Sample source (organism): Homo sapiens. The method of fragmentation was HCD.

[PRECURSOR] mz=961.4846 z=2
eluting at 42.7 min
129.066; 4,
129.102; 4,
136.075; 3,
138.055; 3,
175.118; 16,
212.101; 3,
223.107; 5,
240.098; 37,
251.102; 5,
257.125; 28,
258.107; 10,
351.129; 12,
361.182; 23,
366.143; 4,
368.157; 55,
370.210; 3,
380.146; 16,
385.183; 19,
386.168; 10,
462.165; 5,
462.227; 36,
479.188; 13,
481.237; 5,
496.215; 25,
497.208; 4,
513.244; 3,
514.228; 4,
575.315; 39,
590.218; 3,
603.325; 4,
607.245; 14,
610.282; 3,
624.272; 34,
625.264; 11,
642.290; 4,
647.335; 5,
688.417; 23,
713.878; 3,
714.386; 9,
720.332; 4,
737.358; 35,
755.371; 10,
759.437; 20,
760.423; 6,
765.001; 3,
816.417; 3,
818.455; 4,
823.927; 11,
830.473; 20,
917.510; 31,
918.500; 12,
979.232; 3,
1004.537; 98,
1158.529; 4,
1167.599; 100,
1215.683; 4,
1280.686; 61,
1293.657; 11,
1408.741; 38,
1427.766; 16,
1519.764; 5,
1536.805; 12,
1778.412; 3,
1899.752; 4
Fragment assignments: immonium Y (136.075); y1 (175.118); int YS-CO (223.107); b2-H2O (240.098); int YS (251.102); int QQ (257.125); b2 (258.107); y3 (361.182); b3-H2O (368.157); int QQL (370.210); int QQQ (385.183); b3 (386.168); y4 (462.227); b4-H2O (496.215); int QQQQ (513.244); b4 (514.228); y5 (575.315); b5-H2O (624.272); b5-NH3 (625.264); b5 (642.290); b6-H2O (737.358); b6 (755.371); y7 (759.437); y15-H2O++ (823.927); y8 (830.473); y9 (917.510); y10 (1004.537); y11 (1167.599); y12 (1280.686); y13 (1408.741); y14-NH3 (1519.764); y14 (1536.805)
Potential peptides:
* Q(+0.98)QQQQLYSSAALLTGER (fair)
* QQQ(+0.98)QQLYSSAALLTGER (speculative)
* QQ(+0.98)QQQLYSSAALLTGER (speculative)
From protein: Inhibitor of growth protein 2 (ING2, Q9H160)
Position in protein: 4-20
Taxon: Homo sapiens
Precursor neutral mass: 1920.955 Da